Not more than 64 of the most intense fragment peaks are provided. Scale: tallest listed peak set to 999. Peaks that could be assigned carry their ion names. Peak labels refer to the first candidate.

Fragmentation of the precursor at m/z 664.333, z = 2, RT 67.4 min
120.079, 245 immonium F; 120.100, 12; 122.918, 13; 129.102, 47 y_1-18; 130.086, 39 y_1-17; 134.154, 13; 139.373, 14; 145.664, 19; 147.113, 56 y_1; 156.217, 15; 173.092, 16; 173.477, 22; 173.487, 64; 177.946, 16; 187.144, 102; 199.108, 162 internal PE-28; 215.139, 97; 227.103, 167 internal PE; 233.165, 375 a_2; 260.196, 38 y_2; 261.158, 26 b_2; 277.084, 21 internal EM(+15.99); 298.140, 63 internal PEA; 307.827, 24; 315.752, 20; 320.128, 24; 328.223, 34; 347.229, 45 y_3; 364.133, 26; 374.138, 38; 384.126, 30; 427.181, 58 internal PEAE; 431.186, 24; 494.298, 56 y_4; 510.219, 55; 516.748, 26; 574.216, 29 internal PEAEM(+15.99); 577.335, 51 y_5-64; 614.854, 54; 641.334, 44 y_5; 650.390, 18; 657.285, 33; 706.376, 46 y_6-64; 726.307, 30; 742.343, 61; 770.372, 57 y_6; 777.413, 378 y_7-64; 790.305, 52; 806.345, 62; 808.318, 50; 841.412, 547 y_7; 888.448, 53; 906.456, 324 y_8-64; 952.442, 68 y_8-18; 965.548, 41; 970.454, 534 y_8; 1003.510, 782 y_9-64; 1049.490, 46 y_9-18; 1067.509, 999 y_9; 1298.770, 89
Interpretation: FLPEAEM(+15.99)FSLK (firm)
Chemical formula: C62H94N12O18S
Share of listed intensity explained: 81%
Bond coverage: 9 of 10
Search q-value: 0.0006
Protein match: High affinity cationic amino acid transporter 1 (SLC7A1, P30825)
Stretches of unproven order: F1-L2

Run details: The sample comes from Homo sapiens. Sample conditions: run type: fraction series; strain: SK-N-MC expressing HLA-A*02:01; material: cells; health: Ewing sarcoma; treatment: untreated; extract: HLA class I peptides (bb7.2 immunoprecipitation); fraction: 10. The experiment did not involve protease digestion of the sample. MS/MS acquired on Orbitrap Fusion.